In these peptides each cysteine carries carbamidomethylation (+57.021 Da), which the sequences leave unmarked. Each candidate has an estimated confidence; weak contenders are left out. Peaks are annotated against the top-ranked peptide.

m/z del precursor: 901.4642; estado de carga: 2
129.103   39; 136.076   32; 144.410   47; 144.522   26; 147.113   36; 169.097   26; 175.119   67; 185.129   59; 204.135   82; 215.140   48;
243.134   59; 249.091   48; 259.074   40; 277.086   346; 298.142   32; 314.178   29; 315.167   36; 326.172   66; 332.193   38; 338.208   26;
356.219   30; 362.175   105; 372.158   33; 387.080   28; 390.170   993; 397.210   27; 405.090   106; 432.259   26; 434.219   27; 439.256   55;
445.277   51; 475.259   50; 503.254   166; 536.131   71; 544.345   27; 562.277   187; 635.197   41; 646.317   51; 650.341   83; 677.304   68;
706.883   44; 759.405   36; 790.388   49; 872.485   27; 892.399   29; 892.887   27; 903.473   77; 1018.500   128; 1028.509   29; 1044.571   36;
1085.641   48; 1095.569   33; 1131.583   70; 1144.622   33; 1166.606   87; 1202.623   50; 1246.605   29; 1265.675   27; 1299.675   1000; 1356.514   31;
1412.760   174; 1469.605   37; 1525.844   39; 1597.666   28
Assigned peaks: 175.119: y1+; 434.219: y3+; 562.277: y5+; 677.304: y6+; 790.388: y7+; 903.473: y8+; 1018.500: y9+; 1131.583: y10+; 1202.623: y11+; 1299.675: y12+; 650.341: y12++; 1412.760: y13+; 706.883: y13++; 1525.844: y14+; 277.086: b2+; 390.170: b3+; 503.254: b4+; 259.074: b2-H2O+; 326.172: b3-CH4SO+; 372.158: b3-H2O+; 439.256: b4-CH4SO+; 249.091: a2+; 362.175: a3+; 475.259: a4+; 169.097: int PA; 185.129: int AI; 215.140: int EI-CO; 243.134: int EI; 338.208: int EIL-H2O; 356.219: int EIL; 397.210: int PAID
Ranked matches:
* M[Oxidation]EILPAIDLLDGACVR, 0.99
Elemental formula: C77H132N20O25S2
Theoretical neutral mass: 1800.9114 Da
Precursor error: +1.4 ppm
Backbone bonds with an ion: 12 of 15
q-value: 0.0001
Neutral mass: 1800.914 Da
Residues whose order the peaks leave open: M1-E2, G12-A13, C14-V15

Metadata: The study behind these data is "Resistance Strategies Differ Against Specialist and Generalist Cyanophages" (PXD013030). Conditions of this sample: organism: Synechococcus; treatment: cyanophage infection. Proteolysis: trypsin. Data were collected with HCD fragmentation on Q Exactive.